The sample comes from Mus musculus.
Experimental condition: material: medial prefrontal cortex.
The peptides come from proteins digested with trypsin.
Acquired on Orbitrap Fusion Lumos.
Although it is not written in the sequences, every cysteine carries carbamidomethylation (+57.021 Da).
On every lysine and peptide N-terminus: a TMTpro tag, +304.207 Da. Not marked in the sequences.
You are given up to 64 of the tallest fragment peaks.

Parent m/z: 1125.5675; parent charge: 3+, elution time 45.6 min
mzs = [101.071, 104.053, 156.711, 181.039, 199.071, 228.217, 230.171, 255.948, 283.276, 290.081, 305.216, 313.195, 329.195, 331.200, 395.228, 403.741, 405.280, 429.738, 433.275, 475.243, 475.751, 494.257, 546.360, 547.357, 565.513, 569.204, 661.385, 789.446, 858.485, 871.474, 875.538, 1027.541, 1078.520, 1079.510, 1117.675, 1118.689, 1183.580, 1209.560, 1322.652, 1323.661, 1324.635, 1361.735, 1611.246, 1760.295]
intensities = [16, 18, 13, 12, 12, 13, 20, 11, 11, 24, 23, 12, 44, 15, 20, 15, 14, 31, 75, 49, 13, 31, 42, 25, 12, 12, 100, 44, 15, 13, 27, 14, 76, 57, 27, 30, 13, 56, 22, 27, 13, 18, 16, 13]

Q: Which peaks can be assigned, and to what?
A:
101.07 → immonium Q
104.05 → immonium M
290.08 → int(CE)
305.22 → tag ion
329.20 → y3
405.28 → a1
433.28 → b1
546.36 → b2
547.36 → int(NK)
661.39 → b3
789.45 → b4
875.54 → y5
1078.52 → b6
1117.68 → y7
1209.56 → b7
1322.65 → b8
1323.66 → b8 iso1
1361.74 → y9

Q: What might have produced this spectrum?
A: QLDQCEMILQASEYEDLENKPGR
P(correct): 0.99